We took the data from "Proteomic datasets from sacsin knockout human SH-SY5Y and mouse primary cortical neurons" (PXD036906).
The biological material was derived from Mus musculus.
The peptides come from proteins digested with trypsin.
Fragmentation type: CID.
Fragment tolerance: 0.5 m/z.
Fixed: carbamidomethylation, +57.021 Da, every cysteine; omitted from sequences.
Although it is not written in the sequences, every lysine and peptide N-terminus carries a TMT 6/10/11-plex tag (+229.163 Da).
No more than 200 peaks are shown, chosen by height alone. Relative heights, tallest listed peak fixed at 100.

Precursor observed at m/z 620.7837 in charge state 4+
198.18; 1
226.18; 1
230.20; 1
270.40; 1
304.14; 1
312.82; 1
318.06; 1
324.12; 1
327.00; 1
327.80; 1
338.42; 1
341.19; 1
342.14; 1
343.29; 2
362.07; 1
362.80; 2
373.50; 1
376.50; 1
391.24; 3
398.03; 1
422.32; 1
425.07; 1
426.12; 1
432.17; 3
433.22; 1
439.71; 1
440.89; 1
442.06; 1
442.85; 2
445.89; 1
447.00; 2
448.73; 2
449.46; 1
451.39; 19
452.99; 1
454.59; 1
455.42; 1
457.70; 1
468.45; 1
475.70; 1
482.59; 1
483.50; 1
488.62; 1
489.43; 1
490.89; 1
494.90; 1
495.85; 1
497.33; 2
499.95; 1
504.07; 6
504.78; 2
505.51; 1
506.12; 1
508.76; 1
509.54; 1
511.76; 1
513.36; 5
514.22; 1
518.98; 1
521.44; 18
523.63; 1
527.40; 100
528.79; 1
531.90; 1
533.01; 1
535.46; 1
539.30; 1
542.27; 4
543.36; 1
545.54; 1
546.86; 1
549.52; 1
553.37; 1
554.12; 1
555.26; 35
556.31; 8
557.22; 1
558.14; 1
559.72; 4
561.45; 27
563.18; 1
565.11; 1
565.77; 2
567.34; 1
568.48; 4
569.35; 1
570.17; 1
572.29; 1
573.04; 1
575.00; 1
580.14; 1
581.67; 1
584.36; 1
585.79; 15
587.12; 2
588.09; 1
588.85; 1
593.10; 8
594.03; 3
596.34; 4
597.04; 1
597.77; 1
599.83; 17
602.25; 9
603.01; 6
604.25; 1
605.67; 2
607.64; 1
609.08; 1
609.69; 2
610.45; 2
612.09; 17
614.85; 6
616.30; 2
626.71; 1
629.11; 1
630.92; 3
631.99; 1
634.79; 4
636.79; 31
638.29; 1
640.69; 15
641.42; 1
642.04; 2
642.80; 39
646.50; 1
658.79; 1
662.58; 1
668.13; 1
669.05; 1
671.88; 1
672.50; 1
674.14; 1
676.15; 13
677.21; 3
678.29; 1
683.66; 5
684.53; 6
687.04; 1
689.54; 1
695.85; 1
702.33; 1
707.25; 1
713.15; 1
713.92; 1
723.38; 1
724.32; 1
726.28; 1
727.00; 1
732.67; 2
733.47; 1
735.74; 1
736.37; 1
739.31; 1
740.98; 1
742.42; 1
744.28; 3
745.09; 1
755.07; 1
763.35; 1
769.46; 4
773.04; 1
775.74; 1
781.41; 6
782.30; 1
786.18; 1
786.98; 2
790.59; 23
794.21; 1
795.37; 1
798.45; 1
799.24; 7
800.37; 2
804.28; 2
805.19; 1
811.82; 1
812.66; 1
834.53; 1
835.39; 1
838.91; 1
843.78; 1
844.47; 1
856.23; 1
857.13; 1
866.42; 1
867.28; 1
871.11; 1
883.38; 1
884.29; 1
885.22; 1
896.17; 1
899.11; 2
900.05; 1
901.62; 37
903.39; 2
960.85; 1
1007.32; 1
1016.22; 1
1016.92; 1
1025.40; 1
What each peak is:
| m/z | ion |
|---|---|
| 343.29 | b1 |
| 432.17 | y3 |
| 433.22 | y3 isotope |
| 451.39 | y7++ |
| 521.44 | b12-H2O+++ |
| 527.40 | a3 |
| 561.45 | y4 or y14+++ |
| 599.83 | y15+++ or y10-H2O++ |
| 636.79 | y16-H2O+++ |
| 640.69 | b15+++ |
| 642.80 | y16+++ |
| 676.15 | y5 |
| 677.21 | y5 isotope |
| 684.53 | b4 |
| 744.28 | y12++ |
| 790.59 | b12++ |
| 799.24 | b5 |
| 800.37 | b5 isotope |
| 901.62 | y7 |
Matches:
1) IPDEN[Deamidated]GHDRAEDPQDEQER (confidence 98%)
Chemical formula: C97[13C]4H155N30[15N]O42; Calculated mass: 2479.1050 Da; Intensity explained: 56%; Backbone bonds with an ion: 9 of 18; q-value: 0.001